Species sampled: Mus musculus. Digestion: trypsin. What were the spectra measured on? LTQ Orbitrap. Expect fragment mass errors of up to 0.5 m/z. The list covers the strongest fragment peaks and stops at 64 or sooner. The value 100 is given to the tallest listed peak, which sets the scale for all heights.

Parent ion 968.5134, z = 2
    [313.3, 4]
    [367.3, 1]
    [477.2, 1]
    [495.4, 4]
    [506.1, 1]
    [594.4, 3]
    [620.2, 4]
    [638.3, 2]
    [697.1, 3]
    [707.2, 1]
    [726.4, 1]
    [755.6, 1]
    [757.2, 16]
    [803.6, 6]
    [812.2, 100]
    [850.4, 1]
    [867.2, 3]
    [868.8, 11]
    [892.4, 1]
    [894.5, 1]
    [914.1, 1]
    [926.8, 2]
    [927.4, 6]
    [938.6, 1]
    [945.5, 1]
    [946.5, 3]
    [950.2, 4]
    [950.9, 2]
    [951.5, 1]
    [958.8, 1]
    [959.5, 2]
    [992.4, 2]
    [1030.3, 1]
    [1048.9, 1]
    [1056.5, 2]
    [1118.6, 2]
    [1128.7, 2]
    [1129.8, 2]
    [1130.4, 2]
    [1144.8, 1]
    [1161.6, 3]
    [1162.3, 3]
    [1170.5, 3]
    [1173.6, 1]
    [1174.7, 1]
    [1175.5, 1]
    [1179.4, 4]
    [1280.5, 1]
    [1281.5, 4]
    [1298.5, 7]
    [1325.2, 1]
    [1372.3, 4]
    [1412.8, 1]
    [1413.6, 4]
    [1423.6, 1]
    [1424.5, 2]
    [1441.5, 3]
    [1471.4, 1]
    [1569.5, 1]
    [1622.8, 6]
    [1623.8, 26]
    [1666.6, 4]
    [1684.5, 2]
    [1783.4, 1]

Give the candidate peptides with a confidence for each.
QAIPLDQNEGIYVQDVK[Label:13C(6)], 99%

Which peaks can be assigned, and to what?
313.3	b3
594.4	y5
620.2	b6-H2O
757.2	y6
812.2	y14++
868.8	y15++
927.4	y8
992.4	b9-NH3
1056.5	y9
1161.6	b11-H2O
1162.3	b11-NH3
1170.5	y10
1179.4	b11
1281.5	y11-NH3
1298.5	y11
1413.6	y12
1441.5	b13
1623.8	y14
1666.6	b15-H2O
1684.5	b15

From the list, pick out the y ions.
y5, y6, y8, y9, y10, y11, y12, y14 and y15.

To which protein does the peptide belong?
Major vault protein (Mvp, Q9EQK5), residues 378 to 394.